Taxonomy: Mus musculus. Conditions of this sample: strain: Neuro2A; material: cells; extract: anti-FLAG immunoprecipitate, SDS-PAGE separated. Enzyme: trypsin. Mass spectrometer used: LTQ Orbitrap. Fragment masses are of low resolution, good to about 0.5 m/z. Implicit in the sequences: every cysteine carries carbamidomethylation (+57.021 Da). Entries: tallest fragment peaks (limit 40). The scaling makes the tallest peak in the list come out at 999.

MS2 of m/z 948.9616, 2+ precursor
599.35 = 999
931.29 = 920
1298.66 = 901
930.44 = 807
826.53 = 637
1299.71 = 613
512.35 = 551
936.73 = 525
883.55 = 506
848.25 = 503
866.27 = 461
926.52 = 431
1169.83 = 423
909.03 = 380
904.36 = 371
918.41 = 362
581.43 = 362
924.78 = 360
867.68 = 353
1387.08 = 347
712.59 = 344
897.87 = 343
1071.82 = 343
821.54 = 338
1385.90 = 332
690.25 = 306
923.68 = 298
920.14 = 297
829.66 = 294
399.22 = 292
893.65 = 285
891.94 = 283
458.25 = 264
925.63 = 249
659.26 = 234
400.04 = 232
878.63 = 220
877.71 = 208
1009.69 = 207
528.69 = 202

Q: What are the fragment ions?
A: 399.22 [y3] | 512.35 [y4] | 712.59 [y6] | 826.53 [y7] | 1169.83 [y10] | 1298.66 [y11] | 829.66 [b8] | 1071.82 [b10] | 1385.90 [b13] | 581.43 [b6-H2O] | 458.25 [a5] | 599.35 [y5 or b6] | 1299.71 [y11 M+1] | 1387.08 [b13 M+1]

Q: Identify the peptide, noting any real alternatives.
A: AGIEDIETLENLSLDQH (99%)

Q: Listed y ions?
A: y3, y4, y6, y7, y10 and y11.